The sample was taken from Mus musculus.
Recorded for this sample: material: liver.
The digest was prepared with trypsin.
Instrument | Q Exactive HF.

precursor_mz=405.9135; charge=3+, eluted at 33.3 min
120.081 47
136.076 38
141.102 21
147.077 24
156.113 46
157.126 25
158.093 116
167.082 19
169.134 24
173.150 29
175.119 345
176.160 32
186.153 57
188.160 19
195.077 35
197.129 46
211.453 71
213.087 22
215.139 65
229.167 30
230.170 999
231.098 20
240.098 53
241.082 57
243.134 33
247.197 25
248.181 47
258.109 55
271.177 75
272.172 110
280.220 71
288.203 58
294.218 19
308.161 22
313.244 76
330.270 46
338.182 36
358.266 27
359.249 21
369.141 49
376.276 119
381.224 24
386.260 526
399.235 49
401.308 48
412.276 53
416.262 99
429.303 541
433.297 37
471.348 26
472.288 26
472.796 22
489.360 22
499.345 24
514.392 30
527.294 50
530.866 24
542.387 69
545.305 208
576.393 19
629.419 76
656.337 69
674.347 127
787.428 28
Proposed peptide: AK[TMT6plex]LEEQLR
Confidence: almost certain
Competing matches: nothing close
Elemental formula: C50[13C]4H95N14[15N]O16
Calculated monoisotopic mass: 1214.7186 Da
Precursor error: +0.1 ppm
Backbone bonds with an ion: 6 of 7
From protein: GrpE protein homolog 1, mitochondrial (Grpel1, Q99LP6)
Residues: 65-72
Observed mass: 1214.719 Da
Peak annotations: y1-17 at 158.093, y1 at 175.119, tag ion at 230.170, y2-17 at 271.177, y2 at 288.203, y3-17 at 399.235, a2 at 401.308, b2-17 at 412.276, y3 at 416.262, b2 at 429.303, a3 at 514.392, y4-18 at 527.294, b3 at 542.387, y4 at 545.305, y5-18 at 656.337, y5 at 674.347, y6 at 787.428